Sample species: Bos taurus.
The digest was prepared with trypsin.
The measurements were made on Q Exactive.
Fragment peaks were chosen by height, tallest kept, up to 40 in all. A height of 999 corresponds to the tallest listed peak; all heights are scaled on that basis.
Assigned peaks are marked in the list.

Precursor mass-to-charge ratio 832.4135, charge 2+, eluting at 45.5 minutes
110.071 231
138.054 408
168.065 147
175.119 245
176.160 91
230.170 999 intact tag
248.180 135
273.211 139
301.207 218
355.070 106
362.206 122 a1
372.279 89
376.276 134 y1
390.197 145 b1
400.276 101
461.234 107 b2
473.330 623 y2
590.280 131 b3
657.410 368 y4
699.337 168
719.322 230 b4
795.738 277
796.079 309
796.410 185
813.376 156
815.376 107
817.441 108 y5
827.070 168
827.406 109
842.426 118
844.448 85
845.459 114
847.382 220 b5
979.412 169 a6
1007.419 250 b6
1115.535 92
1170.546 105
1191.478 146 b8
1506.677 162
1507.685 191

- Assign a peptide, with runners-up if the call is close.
  [+229.1629]-C[+57.0215]AEEQC[+57.0215]PSPK[+229.1629]
Assignment confidence: very strong
Other contenders: none

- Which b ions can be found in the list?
  b1, b2, b3, b4, b5, b6 and b8.

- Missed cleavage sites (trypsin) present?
  No, none.